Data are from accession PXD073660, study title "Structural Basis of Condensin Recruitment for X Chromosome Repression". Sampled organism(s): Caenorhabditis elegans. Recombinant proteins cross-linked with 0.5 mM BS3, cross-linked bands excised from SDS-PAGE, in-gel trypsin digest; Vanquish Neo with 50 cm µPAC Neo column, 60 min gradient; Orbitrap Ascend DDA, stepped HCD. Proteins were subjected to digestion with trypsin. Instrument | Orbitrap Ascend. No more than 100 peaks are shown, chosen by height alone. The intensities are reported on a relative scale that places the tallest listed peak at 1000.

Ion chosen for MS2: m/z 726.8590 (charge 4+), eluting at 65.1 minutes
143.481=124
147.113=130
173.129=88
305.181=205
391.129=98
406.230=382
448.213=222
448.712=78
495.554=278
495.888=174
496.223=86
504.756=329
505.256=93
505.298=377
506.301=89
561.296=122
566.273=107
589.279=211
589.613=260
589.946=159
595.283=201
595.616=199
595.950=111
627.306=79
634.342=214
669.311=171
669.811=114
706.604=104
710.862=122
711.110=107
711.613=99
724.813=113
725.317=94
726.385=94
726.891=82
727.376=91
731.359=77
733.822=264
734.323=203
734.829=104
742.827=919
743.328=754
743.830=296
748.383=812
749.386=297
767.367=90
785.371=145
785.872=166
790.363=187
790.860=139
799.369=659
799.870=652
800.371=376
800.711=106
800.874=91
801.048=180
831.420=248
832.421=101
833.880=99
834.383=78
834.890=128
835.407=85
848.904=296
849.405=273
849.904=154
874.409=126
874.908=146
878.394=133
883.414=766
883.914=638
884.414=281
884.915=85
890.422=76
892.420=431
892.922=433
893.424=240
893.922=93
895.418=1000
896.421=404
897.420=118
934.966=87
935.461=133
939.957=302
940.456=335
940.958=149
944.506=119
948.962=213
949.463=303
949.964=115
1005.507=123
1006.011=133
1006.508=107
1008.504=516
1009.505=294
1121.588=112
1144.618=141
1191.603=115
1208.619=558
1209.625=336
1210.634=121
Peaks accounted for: 147.113 y1+, 305.181 y3+, 391.129 internal M(ox)NE, 406.230 y4+, 448.213 y8++, 448.712 y8++ 13C, 495.554 b12+++, 495.888 b12+++ 13C, 496.223 b12+++ 13C2, 504.756 y9++, 505.256 y9++ 13C, 505.298 y5+, 506.301 y5+ 13C, 561.296 y10++, 566.273 b14+++, 595.283 b15+++, 595.616 b15+++ 13C, 595.950 b15+++ 13C2, 634.342 y6+, 710.862 precursor-CH4SO++++, 711.110 precursor-CH4SO++++ 13C, 731.359 y7-NH3+, 733.822 b12-H2O++, 734.323 b12-H2O++ 13C, 734.829 b12-H2O++ 13C2, 742.827 b12++, 743.328 b12++ 13C, 743.830 b12++ 13C2, 748.383 y7+, 749.386 y7+ 13C, 790.363 b13-H2O++, 790.860 b13-H2O++ 13C, 799.369 b13++, 799.870 b13++ 13C, 800.371 b13++ 13C2, 800.874 b13++ 13C3, 831.420 y8-CH4SO+, 832.421 y8-CH4SO+ 13C, 848.904 b14++, 849.405 b14++ 13C, 849.904 b14++ 13C2, 878.394 y8-NH3+, 883.414 b15-H2O++, 883.914 b15-H2O++ 13C, 884.414 b15-H2O++ 13C2, 884.915 b15-H2O++ 13C3, 892.420 b15++, 892.922 b15++ 13C, 893.424 b15++ 13C2, 893.922 b15++ 13C3, 895.418 y8+, 896.421 y8+ 13C, 897.420 y8+ 13C2, 939.957 b16-H2O++, 940.456 b16-H2O++ 13C, 940.958 b16-H2O++ 13C2, 944.506 y9-CH4SO+, 948.962 b16++, 949.463 b16++ 13C, 949.964 b16++ 13C2, 1005.507 b17++, 1006.011 b17++ 13C, 1006.508 b17++ 13C2, 1008.504 y9+, 1009.505 y9+ 13C, 1121.588 y10+, 1144.618 y11-CH4SO+, 1191.603 y11-NH3+, 1208.619 y11+, 1209.625 y11+ 13C, 1210.634 y11+ 13C2
Interpretation: EFDNK(cm)GVRDYAMIVSLLM(ox)NEVTSAK
Assignment confidence: 55%
Runners-up: none close
Measured neutral mass: 2903.407 Da